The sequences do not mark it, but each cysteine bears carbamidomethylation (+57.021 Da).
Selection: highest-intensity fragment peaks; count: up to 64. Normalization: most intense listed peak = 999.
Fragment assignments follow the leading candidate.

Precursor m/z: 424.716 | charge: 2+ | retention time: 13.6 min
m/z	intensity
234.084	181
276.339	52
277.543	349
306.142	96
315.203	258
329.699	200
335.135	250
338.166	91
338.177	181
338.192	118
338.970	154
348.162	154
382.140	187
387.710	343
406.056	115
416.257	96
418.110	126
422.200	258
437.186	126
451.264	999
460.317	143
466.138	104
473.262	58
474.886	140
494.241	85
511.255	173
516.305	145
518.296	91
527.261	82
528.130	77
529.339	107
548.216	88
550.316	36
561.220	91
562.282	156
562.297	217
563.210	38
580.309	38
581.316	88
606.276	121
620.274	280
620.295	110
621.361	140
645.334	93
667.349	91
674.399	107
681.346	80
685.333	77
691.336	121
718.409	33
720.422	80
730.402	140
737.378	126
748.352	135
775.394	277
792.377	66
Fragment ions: {"y2": 338.177, "y3": 451.264, "b5": 511.255}
Peptide call: DNPALYR (prob. 0.60)
Precursor neutral mass: 847.417 Da

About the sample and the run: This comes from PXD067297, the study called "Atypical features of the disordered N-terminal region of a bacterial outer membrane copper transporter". Material from Caulobacter vibrioides NA1000 was analysed. Sample conditions: strain: NA1000; medium: PYE. Digestion enzyme: trypsin. Measured on timsTOF Pro.